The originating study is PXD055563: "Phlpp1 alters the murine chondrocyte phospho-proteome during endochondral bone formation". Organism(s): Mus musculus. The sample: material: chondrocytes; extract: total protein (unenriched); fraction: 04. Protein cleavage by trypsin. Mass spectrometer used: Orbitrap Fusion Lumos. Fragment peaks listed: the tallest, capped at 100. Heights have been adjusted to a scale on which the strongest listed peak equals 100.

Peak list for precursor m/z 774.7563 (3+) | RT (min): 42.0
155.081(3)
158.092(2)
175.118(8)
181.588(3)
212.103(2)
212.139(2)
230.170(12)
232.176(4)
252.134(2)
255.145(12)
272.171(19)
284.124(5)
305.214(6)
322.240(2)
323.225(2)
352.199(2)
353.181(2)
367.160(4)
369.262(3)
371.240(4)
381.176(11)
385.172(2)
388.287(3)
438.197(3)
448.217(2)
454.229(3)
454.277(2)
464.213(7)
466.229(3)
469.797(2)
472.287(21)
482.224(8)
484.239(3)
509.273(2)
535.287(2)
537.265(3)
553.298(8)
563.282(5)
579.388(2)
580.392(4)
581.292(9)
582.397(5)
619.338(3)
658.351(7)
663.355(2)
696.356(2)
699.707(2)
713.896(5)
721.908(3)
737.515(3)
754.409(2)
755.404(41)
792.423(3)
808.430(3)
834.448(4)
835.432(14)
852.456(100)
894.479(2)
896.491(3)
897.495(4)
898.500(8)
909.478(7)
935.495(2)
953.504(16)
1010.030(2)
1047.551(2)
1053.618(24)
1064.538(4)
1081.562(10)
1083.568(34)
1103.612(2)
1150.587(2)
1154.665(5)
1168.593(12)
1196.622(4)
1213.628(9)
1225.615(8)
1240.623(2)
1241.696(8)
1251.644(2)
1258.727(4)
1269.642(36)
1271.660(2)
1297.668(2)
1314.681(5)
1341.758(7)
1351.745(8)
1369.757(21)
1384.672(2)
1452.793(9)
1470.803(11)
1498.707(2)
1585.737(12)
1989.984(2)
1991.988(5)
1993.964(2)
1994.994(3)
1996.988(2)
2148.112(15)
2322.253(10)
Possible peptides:
#1 (tmtpro)-K(tmtpro)SNDTSQTPPGETVPR (confidence 99%)
Elemental formula: C86[13C]14H166N24[15N]4O34
Monoisotopic mass: 2321.2472 Da
Backbone bonds with an ion: 14 of 15
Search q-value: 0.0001
Protein match: Calpastatin (Cast, P51125)
Location: 472-487
Protein's organism: Mus musculus
Neutral mass: 2321.247 Da
Stretches of unproven order: G11-E12
Fragment ions: 175.118 (y1); 272.171 (y2); 371.240 (y3); 472.287 (y4); 658.351 (y6); 755.404 (y7); 852.456 (y8); 953.504 (y9); 1081.562 (y10); 1168.593 (y11); 1269.642 (y12); 1384.672 (y13); 1498.707 (y14); 1585.737 (y15); 737.515 (b1); 369.262 (b1 2+); 469.797 (b3 2+); 1053.618 (b4); 1154.665 (b5); 1241.696 (b6); 1369.757 (b7); 1470.803 (b8); 158.092 (y1-NH3); 255.145 (y2-NH3); 454.277 (y4-H2O); 834.448 (y8-H2O); 835.432 (y8-NH3); 935.495 (y9-H2O); 1064.538 (y10-NH3); 1150.587 (y11-H2O); 1351.745 (b7-H2O); 1452.793 (b8-H2O); 1341.758 (a7); 2322.253 (precursor); 155.081 (internal PG); 252.134 (internal PPG); 284.124 (internal PGE); 353.181 (internal TPPG); 381.176 (internal PPGE); 385.172 (internal PGET); 482.224 (internal PPGET); 484.239 (internal PGETV); 581.292 (internal PPGETV); 305.214 (intact tag)